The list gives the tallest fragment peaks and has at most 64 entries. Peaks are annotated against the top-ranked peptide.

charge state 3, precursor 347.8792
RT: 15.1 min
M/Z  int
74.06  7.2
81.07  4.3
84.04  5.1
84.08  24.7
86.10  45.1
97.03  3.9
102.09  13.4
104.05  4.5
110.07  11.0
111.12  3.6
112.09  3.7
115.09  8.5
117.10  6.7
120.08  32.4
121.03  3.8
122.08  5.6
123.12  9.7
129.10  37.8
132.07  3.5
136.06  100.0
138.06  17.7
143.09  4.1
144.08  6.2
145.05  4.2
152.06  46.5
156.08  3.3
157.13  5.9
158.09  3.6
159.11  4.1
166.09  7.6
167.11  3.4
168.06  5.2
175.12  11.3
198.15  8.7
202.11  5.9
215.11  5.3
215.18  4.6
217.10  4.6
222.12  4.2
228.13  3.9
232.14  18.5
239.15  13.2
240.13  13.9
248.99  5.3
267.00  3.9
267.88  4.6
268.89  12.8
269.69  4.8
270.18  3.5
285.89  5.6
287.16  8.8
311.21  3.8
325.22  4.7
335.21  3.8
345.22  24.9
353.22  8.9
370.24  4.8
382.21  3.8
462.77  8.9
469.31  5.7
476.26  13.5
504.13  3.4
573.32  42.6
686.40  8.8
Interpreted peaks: [(175.12, "y1"), (232.14, "y2"), (345.22, "y3"), (476.26, "y4"), (573.32, "y5"), (287.16, "y5^2+"), (686.40, "y6"), (228.13, "b2"), (469.31, "b4"), (158.09, "y1-NH3"), (215.11, "y2-NH3"), (370.24, "int. QKL"), (84.04, "immonium Q-NH3"), (84.08, "immonium K-NH3"), (86.10, "immonium L/I"), (104.05, "immonium M"), (112.09, "immonium R-NH3")]
Sequences that fit:
1. VQKLPMIGR - 99%
Chemical formula: C46H84N14O11S
Theoretical neutral mass: 1040.6165 Da
Precursor error: -0.7 ppm
Cleavages seen: 7 of 8
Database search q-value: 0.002
Organism: Homo sapiens
Order not shown by the fragments: V1-Q2

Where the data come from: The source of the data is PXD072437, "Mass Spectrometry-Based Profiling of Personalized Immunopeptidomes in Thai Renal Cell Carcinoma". The sample was taken from Homo sapiens. Immunopeptidomes of renal cell carcinoma tumours from 13 patients were profiled to find tumour-specific HLA class I ligands and neoantigens. Patient exome sequencing gave personalised protein databases. Peptides were identified by database search and de novo sequencing, and each tumour's peptides were fractionated and run as a fraction series. Recorded for this sample: material: kidney tumour tissue; clinical group: renal cell carcinoma; extract: HLA class I immunopeptides (W6/32 immunoprecipitation); fraction: 2. These peptides were analyzed without prior protease digestion. For these measurements the instrument was Q Exactive HF.